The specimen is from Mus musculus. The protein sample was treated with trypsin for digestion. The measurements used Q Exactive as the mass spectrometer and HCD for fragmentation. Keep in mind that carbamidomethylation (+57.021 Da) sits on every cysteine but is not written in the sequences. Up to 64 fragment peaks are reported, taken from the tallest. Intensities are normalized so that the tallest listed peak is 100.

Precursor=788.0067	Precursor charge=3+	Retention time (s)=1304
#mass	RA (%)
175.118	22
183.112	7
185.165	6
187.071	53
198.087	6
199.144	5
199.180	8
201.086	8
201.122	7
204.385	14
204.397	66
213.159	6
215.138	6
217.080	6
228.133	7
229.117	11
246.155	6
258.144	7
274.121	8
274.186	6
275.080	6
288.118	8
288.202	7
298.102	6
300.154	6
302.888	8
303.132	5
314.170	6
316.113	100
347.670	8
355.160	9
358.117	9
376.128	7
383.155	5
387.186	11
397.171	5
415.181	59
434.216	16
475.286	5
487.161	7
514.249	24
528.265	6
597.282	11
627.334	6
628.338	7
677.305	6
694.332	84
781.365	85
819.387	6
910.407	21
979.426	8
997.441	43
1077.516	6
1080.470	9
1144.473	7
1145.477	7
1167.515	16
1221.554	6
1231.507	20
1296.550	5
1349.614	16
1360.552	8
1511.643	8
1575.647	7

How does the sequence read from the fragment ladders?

From precursor m/z 788.0067 and charge 3+, the neutral mass comes to 2360.998 Da.

y series, read from the C-terminus, beginning at water plus a proton (19.018):
y1 175.118: +156.100 = R
y2 274.186: +99.068 = V
y3 434.216: +160.030 = C(+57.02)
y4 597.282: +163.066 = Y
y5 694.332: +97.050 = P
y6 781.365: +87.033 = S
y7 910.407: +129.042 = maybe E
y8 997.441: +87.034 = S
y9 1144.473: +147.032 = M(+15.99)
y10 1231.507: +87.034 = S
y11 1360.552: +129.045 = E
y 1575.647: +215.095 = a gap (could be N + T, or Q + S, in either order)
Subtract the last y ion from the whole peptide (MH+): 786.36 = a gap of unknown composition

From a start of one proton (1.007), the b ions read from the N-terminal end:
b 187.071: +186.064 = a gap (could be W, or A + D, or E + G, in either order)
b 316.113: +129.042 = E
b 415.181: +99.068 = V
b 514.249: +99.068 = V
b 627.334: +113.085 = L/I

From b 627.334, y 1575.647 and the neutral mass: 160.03 = C(+57.02)

These singly charged ions give only part of the sequence: <gap 186.064>EVVLC<gap 215.095>ESM[Oxidation]S<gap 129.042>SPYCVR. Leu and Ile weigh the same, so both are written L.

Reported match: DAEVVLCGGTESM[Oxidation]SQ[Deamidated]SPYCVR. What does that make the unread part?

186.064 Da is DA, whose residues add up to 186.064.
215.095 Da is GGT, whose residues add up to 215.091.
129.042 Da is Q[Deamidated], whose residues add up to 129.043.
The whole peptide comes to 2360.992 Da, against 2360.998 measured.

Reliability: confident, 99%
Peak labels: 316.113 (b3); 781.365 (y6); 694.332 (y5); 415.181 (b4); 187.071 (b2); 997.441 (y8); 514.249 (b5); 175.118 (y1); 910.407 (y7); 1231.507 (y10); 434.216 (y3); 229.117 (EV internal); 597.282 (y4); 387.186 (a4); 1080.470 (y9-CH4SO); 979.426 (y8-H2O); 1511.643 (y14-CH4SO); 288.118 (a3); 347.670 (y5 2+); 274.121 (LC internal); 201.086 (AE internal); 1360.552 (y11); 376.128 (CGGT internal); 1575.647 (y14); 1145.477 (y9 isotope); 1144.473 (y9); 201.122 (EV-CO internal); 275.080 (CGG internal); 300.154 (AEV internal); 274.186 (y2); 185.165 (VL-CO internal); 627.334 (b6); 677.305 (y5-NH3); 217.080 (ES internal); 298.102 (b3-H2O); 213.159 (VL internal); 397.171 (b4-H2O); 199.144 (VV internal); 1296.550 (y11-CH4SO)